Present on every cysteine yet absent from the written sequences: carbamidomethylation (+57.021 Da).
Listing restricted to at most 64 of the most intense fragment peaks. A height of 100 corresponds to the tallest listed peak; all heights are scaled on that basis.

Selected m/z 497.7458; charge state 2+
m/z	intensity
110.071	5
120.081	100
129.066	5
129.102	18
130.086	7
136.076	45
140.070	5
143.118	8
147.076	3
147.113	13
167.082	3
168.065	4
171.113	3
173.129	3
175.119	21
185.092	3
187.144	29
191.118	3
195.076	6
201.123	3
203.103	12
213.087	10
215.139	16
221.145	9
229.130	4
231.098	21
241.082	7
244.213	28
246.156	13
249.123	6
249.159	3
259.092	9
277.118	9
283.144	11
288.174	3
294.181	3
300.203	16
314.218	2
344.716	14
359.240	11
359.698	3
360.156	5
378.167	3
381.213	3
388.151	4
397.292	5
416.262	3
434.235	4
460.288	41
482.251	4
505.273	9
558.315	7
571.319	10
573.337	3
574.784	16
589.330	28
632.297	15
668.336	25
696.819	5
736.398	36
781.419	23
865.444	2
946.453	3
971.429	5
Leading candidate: EEFETIAR
Posterior probability: 0.99
Modified residues: none
Molecular formula: C43H67N11O16
Calculated mass: 993.4767 Da
Mass error: +0.3 ppm
Explained intensity: 49%
Bonds covered: 7 of 7
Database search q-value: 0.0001
From protein: NADP-dependent alcohol dehydrogenase 3 (ADH3, Q24857)
Location: 351-358
Measured neutral mass: 993.477 Da
Order not shown by the fragments: none
Ion assignments: immonium F = 120.08, y4 = 460.29, y6 = 736.40, internal TI-CO = 187.14, y5 = 589.33, y1 = 175.12, a2 = 231.10, internal TI = 215.14, y2 = 246.16, y3 = 359.24, y5-H2O = 571.32, internal EF = 277.12, b2 = 259.09, b2-H2O = 241.08, internal EF-CO = 249.12, y2-NH3 = 229.13, b3-H2O = 388.15, a3 = 378.17, y6-H2O++ = 359.70, y7 = 865.44

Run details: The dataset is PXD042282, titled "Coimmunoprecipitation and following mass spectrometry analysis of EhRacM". Sample origin: Entamoeba histolytica HM-1:IMSS. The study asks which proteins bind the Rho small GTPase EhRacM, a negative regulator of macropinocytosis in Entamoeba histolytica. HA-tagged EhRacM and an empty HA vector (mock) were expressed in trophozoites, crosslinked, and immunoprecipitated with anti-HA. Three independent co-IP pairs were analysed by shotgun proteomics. Digestion was done with trypsin. MS/MS acquired on Orbitrap Fusion Lumos.